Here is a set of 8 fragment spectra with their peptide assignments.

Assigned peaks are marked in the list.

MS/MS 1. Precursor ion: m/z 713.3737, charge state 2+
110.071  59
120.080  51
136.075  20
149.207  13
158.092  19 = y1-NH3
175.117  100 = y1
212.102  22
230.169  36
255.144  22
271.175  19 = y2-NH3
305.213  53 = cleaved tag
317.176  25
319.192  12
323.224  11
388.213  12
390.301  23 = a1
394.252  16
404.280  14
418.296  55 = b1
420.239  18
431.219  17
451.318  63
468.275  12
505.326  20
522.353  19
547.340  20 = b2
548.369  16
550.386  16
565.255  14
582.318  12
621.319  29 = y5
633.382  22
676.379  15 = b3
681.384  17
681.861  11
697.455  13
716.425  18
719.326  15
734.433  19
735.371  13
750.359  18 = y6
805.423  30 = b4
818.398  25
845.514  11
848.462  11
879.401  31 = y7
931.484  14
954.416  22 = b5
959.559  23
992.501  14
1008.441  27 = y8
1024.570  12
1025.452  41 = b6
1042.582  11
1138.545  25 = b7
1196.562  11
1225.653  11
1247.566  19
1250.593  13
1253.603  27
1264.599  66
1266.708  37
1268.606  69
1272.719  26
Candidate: [+304.2071]-LEEEC[+45.9877]ALLR
Match confidence: highly likely
Neutral mass: 1424.733 Da

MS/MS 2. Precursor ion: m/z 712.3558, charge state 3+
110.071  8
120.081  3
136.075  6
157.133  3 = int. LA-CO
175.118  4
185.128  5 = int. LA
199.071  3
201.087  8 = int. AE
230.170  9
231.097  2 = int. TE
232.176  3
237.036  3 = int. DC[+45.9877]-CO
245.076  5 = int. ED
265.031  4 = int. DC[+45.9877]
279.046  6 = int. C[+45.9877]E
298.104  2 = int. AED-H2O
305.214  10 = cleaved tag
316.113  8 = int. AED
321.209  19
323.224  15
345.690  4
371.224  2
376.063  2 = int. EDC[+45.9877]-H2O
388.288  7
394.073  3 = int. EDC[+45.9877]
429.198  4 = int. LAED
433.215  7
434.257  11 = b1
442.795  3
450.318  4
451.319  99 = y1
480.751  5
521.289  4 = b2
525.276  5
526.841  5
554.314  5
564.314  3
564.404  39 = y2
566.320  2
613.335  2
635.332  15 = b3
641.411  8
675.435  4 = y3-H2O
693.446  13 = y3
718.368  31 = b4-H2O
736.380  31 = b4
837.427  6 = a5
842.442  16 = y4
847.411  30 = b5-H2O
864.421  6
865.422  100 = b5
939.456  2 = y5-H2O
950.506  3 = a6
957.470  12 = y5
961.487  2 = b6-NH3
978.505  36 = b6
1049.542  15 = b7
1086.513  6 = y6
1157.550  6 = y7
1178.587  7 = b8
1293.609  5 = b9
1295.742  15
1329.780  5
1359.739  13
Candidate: [+304.2071]-ESNTELAEDC[+45.9877]EIK[+304.2071]
Match confidence: highly likely
Neutral mass: 2134.046 Da

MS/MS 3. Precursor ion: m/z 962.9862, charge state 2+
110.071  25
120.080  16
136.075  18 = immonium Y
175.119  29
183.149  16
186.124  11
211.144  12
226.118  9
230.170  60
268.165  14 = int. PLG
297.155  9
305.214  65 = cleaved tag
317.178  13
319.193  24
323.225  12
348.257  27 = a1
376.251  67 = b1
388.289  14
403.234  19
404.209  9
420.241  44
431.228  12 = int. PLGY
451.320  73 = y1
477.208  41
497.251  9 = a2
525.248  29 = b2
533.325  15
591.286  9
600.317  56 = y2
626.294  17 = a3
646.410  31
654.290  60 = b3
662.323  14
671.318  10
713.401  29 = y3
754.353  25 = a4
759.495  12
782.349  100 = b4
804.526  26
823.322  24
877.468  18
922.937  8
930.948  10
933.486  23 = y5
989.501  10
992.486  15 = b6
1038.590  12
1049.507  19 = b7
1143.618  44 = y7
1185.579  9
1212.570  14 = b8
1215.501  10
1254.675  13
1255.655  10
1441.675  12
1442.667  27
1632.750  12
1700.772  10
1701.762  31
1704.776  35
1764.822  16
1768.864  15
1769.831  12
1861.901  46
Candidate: [+304.2071]-AC[+45.9877]EQPLGYIC[+45.9877]K[+304.2071]
Match confidence: highly likely
Neutral mass: 1923.958 Da

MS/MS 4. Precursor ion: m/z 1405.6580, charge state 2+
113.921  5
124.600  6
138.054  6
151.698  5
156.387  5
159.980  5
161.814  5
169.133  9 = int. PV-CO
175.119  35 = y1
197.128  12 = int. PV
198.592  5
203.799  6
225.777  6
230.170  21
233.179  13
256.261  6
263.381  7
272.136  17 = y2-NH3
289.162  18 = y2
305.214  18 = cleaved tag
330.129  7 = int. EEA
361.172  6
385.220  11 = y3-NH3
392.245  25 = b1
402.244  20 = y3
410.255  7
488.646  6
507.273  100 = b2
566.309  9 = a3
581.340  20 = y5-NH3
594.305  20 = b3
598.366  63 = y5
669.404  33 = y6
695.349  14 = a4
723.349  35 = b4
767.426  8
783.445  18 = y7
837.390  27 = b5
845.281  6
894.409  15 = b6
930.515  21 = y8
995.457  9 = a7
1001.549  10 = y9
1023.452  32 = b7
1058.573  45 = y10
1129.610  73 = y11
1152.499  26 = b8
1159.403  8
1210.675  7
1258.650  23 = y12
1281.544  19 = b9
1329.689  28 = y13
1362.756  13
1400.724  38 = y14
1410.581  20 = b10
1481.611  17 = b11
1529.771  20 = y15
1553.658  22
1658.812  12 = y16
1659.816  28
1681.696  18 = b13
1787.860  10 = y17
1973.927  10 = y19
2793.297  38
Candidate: (+304.21)-SDSENGEEEEAAEAGAFNAPVINR
Match confidence: almost certain
Modifications: a TMTpro tag on the N-terminus
Matched intensity: 79%
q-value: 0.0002
Neutral mass: 2809.301 Da

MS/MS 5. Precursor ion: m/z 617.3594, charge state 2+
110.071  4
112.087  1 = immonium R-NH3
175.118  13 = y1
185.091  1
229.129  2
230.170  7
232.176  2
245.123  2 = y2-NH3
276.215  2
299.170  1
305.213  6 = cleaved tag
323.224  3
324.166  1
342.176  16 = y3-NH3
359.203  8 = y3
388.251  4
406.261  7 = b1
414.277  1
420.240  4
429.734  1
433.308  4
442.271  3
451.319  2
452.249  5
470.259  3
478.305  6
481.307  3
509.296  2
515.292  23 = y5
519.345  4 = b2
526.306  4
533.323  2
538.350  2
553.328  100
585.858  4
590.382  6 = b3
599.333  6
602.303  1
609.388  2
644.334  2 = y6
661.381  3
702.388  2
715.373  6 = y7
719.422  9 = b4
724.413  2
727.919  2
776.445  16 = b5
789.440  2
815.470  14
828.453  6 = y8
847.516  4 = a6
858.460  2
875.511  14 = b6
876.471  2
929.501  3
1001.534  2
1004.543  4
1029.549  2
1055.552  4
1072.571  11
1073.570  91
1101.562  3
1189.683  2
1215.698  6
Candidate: (+304.21)-TLAEGVPSR
Match confidence: almost certain
Modifications: a TMTpro tag on the N-terminus
Matched intensity: 30%
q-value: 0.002
Neutral mass: 1232.704 Da

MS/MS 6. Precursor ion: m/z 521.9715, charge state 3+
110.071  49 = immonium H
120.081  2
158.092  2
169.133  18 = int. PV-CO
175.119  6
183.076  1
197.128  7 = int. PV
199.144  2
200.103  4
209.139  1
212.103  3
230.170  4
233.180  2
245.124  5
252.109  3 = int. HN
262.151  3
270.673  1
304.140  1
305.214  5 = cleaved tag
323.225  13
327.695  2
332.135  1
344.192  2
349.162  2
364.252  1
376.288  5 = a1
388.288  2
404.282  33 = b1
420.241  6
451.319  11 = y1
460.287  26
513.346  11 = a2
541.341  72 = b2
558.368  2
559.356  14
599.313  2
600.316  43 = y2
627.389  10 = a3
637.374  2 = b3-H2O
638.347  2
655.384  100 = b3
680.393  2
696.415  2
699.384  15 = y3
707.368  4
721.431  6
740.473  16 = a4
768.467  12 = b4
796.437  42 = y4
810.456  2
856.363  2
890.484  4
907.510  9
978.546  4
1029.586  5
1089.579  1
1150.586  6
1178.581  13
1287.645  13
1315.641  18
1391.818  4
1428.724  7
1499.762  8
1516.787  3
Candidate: [+304.2071]-VHNIPVC[+45.9877]K[+304.2071]
Match confidence: highly likely
Neutral mass: 1562.893 Da

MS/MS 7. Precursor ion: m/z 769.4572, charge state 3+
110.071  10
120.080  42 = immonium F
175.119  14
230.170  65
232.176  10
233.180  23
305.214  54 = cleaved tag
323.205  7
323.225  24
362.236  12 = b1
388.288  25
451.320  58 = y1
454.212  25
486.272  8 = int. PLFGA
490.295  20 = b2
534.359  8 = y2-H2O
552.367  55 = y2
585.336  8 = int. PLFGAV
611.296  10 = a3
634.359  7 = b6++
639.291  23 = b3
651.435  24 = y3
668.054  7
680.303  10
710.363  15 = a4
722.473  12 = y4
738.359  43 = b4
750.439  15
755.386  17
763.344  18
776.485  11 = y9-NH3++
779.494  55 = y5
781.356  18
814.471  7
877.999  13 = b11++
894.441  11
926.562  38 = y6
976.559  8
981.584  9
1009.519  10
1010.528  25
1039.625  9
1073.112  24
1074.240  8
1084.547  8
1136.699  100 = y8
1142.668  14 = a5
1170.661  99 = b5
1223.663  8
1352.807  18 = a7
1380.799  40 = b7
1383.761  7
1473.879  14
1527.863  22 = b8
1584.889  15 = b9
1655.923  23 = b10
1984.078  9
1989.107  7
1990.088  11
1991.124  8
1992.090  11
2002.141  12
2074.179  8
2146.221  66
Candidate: [+304.2071]-GQC[+45.9877]VK[+304.2071]PLFGAVTK[+304.2071]
Match confidence: highly likely
Neutral mass: 2305.350 Da

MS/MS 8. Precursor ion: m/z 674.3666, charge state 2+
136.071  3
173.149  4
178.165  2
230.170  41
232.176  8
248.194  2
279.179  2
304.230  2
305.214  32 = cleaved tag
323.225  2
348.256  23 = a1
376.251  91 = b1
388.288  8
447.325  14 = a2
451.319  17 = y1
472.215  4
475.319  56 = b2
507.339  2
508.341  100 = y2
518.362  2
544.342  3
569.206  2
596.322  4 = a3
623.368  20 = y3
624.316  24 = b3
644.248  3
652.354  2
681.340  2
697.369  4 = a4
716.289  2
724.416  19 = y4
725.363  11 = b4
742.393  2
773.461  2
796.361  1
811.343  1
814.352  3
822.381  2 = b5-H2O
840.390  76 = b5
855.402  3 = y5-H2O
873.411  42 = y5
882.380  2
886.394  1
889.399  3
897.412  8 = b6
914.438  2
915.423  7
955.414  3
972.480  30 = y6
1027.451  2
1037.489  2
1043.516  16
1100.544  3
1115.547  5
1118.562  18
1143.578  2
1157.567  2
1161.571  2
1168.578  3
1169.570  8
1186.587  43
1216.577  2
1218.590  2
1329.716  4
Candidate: [+304.2071]-AVC[+45.9877]TDGK[+304.2071]
Match confidence: highly likely
Neutral mass: 1346.719 Da

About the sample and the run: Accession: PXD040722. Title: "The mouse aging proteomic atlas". Source organism: Mus musculus. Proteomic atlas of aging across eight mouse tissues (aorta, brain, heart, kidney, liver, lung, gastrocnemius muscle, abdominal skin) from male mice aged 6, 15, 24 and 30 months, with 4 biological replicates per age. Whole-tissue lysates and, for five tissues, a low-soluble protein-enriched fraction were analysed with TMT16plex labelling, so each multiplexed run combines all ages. Enzyme: trypsin. The peptides were measured on Orbitrap Fusion Lumos.